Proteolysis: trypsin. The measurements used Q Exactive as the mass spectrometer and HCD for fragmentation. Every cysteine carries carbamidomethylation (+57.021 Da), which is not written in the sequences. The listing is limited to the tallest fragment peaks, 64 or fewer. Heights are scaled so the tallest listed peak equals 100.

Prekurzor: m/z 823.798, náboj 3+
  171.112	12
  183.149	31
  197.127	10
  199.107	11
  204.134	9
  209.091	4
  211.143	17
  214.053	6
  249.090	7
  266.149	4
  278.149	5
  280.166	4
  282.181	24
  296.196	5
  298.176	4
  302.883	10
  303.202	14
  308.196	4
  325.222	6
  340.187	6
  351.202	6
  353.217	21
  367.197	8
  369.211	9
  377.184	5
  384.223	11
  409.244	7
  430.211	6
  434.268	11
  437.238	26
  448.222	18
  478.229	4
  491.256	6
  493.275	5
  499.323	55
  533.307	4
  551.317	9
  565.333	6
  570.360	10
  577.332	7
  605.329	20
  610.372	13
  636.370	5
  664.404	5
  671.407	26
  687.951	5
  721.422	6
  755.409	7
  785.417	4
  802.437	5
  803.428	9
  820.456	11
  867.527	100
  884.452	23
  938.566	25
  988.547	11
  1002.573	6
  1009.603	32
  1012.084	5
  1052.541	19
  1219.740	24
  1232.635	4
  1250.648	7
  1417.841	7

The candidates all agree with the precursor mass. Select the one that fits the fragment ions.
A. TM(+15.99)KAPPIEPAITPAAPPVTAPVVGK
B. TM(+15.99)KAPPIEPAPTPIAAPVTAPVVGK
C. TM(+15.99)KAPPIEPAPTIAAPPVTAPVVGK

TM(+15.99)KAPPIEPAPTPIAAPVTAPVVGK (B). The counts of b and y ions that match are 15 for A, 20 for B and 18 for C.

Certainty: high
Ions assigned: y2 204.134, y3 303.202, y5 499.323, y6 570.360, y7 671.407, y9 867.527, y9++ 434.268, y10 938.566, y11 1009.603, y13 1219.740, y13++ 610.372, y15 1417.841, b2 249.090, b3 377.184, b4 448.222, b7 755.409, b8 884.452, b9++ 491.256, b10 1052.541, b12 1250.648, y21-H2O++ 1002.573, b4-CH4SO 384.223, b4-H2O 430.211, b8-CH4SO 820.456, b10-CH4SO 988.547, b12-H2O 1232.635, int. PT-CO 171.112, int. PI-CO 183.149, int. PV 197.127, int. PT 199.107, int. PI 211.143, int. APP 266.149, int. PVT-H2O 280.166, int. PIA 282.181, int. PVV 296.196, int. PVT 298.176, int. PPI 308.196, int. PIE 340.187, int. PIAA 353.217, int. PAPT 367.197, int. APVT 369.211, int. PTPI 409.244, int. PPIE 437.238, int. PTPIAA 551.317, int. PVTAPV 565.333, int. PAPTPI 577.332, int. PPIEPA 605.329